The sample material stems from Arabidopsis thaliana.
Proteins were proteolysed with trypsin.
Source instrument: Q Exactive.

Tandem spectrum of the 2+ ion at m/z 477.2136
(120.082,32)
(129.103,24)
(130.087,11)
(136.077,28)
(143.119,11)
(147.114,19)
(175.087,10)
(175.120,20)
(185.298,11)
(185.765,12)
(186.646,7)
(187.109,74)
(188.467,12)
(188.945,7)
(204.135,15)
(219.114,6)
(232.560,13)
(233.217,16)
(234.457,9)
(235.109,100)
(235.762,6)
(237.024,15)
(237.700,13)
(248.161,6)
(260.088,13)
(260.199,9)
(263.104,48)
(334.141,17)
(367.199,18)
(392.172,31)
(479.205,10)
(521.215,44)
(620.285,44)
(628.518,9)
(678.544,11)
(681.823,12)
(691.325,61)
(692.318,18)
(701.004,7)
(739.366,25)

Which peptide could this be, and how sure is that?
DFAVEGC[Carbamidomethyl]R (very high, 99%)

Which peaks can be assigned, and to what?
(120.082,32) [imm F]
(129.103,24) [?]
(130.087,11) [?]
(136.077,28) [?]
(143.119,11) [?]
(147.114,19) [?]
(175.087,10) [?]
(175.120,20) [y1]
(185.298,11) [?]
(185.765,12) [?]
(186.646,7) [?]
(187.109,74) [?]
(188.467,12) [?]
(188.945,7) [?]
(204.135,15) [?]
(219.114,6) [int. FA]
(232.560,13) [?]
(233.217,16) [?]
(234.457,9) [?]
(235.109,100) [a2]
(235.762,6) [?]
(237.024,15) [?]
(237.700,13) [?]
(248.161,6) [?]
(260.088,13) [?]
(260.199,9) [?]
(263.104,48) [b2]
(334.141,17) [b3]
(367.199,18) [?]
(392.172,31) [y3]
(479.205,10) [?]
(521.215,44) [y4]
(620.285,44) [y5]
(628.518,9) [?]
(678.544,11) [?]
(681.823,12) [?]
(691.325,61) [y6]
(692.318,18) [?]
(701.004,7) [?]
(739.366,25) [?]

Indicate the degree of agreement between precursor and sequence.
theoretical_mz=477.2109; error=+5.6 ppm.